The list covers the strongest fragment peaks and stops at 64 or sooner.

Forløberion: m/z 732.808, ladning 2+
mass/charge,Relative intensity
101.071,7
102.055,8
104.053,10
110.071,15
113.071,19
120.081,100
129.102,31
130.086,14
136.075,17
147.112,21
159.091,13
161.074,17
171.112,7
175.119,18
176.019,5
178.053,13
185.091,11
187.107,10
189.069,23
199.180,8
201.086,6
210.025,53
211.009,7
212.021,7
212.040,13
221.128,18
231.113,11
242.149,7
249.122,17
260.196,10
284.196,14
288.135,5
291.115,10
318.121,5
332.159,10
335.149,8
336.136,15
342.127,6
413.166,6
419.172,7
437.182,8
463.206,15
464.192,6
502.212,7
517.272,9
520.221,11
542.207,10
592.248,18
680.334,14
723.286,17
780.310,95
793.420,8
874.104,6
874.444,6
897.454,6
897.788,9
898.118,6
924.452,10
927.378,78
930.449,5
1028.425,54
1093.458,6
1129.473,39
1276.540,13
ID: GMFTTFGMEQC(cam)R (confidence 99%)
Modified residues: carbamidomethylation on C11
Elemental formula: C61H93N17O19S3
Calculated monoisotopic mass: 1463.5996 Da
Share of listed intensity explained: 58%
Bond coverage: 10 of 11
Observed mass: 1463.601 Da
Assignments: Q immonium at 101.071 | E immonium at 102.055 | M immonium at 104.053 | F immonium at 120.081 | a2 at 161.074 | y1 at 175.119 | b2 at 189.069 | internal-FT-28 at 221.128 | internal-FT-18 at 231.113 | internal-FT at 249.122 | y2 at 335.149 | b3 at 336.136 | b4-18 at 419.172 | b4 at 437.182 | y3 at 463.206 | y7(2+) at 464.192 | b5-18 at 520.221 | y4 at 592.248 | y5 at 723.286 | y6 at 780.310 | y7 at 927.378 | y8 at 1028.425 | y9 at 1129.473 | y10 at 1276.540

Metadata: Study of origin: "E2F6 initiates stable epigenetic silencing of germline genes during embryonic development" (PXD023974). The sample is from Mus musculus. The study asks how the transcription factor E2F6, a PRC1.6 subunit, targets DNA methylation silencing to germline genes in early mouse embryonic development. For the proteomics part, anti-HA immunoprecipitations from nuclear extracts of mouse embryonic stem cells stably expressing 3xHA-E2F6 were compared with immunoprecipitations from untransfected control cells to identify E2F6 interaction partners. Experimental condition: strain: E14TG2a embryonic stem cells; material: nuclear extract; genotype: control (no tagged E2F6); treatment: anti-HA immunoprecipitation. For these measurements the instrument was Q Exactive Plus.